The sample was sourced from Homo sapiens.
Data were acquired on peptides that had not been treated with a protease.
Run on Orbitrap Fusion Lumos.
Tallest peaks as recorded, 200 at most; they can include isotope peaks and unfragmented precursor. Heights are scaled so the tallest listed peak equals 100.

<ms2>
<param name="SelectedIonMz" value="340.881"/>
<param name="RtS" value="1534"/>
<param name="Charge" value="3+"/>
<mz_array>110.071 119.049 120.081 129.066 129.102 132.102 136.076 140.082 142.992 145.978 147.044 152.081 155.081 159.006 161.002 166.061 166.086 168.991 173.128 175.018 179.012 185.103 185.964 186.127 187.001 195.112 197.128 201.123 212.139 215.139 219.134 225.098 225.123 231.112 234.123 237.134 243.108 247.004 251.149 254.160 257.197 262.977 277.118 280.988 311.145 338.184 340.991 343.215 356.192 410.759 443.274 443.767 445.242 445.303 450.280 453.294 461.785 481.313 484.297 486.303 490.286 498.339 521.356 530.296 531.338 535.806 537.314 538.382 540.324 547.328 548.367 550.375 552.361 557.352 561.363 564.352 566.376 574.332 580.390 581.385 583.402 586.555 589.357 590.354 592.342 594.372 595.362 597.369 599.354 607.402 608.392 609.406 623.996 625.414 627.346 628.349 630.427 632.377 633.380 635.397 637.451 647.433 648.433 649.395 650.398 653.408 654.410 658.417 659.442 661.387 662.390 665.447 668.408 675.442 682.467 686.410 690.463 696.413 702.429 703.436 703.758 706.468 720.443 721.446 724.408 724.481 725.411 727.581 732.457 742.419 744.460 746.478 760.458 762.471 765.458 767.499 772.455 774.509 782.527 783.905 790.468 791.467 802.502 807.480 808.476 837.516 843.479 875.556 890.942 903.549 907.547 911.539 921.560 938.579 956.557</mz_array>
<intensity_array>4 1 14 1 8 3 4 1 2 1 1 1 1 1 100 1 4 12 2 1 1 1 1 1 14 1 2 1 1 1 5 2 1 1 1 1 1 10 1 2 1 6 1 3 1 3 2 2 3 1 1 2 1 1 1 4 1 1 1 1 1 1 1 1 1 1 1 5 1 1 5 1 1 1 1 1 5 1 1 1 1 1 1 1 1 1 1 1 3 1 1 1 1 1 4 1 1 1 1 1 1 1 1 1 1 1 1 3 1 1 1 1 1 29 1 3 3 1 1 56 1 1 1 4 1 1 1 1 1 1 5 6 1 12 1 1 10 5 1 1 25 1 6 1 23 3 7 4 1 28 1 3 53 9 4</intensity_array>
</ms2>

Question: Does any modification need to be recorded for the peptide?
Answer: No, none.

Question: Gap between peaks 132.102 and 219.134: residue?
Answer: For a gap of 87.032, the match is serine (S), with residue mass 87.032.

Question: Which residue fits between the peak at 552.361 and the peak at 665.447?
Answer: The difference is 113.086, which corresponds to leucine or isoleucine (L/I), residue mass 113.084.

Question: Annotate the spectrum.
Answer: 132.102 = y1 +L; 219.134 = y2 +S; 356.192 = y3 +H; 597.369 = y5 +KI; 668.408 = y6 +A; 921.560 = y8 +PR; 197.128 = b2 +VP; 552.361 = b5 +RAK; 665.447 = b6 +I; 802.502 = b7 +H; 201.123 = y2-18; 338.184 = y3-18; 807.480 = y7-17; 903.549 = y8-18; 647.433 = b6-18; 637.451 = a6; 774.509 = a7; 110.071 = Imm-H; 648.433 = b6-18+i

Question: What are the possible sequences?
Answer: VPRAKIHSL
Certainty: 99%

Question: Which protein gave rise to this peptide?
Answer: Cytochrome c oxidase subunit 8A, mitochondrial (COX8A, P10176), residues 21 to 29.

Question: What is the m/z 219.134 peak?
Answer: The annotation at m/z 219.134 is y2, which stands for the last 2 residues (SL), charge 1+.

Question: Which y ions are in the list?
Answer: y1, y2, y3, y5, y6 and y8.